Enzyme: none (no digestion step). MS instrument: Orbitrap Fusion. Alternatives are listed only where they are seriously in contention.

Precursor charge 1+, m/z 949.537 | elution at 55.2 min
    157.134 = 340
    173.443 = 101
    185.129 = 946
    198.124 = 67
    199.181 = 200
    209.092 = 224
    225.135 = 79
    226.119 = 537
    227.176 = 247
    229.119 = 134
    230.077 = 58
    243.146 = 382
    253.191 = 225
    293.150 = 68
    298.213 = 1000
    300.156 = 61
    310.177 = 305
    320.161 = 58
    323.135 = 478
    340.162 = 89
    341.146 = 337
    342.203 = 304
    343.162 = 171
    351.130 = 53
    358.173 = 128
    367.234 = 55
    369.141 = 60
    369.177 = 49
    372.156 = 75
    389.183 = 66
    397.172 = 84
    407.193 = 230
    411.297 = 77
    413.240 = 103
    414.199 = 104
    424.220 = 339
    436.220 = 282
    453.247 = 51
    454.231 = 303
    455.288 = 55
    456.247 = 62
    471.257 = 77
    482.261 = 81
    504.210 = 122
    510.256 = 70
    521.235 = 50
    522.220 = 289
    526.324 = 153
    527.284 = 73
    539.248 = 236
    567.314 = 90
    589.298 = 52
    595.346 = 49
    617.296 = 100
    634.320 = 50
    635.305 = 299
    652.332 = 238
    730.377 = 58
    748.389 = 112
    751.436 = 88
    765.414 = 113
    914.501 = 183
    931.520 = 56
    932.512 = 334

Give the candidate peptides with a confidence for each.
ALILDNKY
P(correct): 0.99
Alternative assignments: none close

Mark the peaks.
310.177 is y2 | 424.220 is y3 | 539.248 is y4 | 652.332 is y5 | 765.414 is y6 | 185.129 is b2 | 298.213 is b3 | 411.297 is b4 | 526.324 is b5 | 521.235 is y4-18 | 522.220 is y4-17 | 634.320 is y5-18 | 635.305 is y5-17 | 748.389 is y6-17 | 751.436 is b7-17 | 157.134 is a2 | 931.520 is p-18 | 932.512 is p-17 | 199.181 is internal-LI-28 | 227.176 is internal-LI | 229.119 is internal-LD | 230.077 is internal-DN | 243.146 is internal-NK | 342.203 is internal-ILD | 343.162 is internal-LDN | 358.173 is internal-DNK | 455.288 is internal-LILD | 456.247 is internal-ILDN | 471.257 is internal-LDNK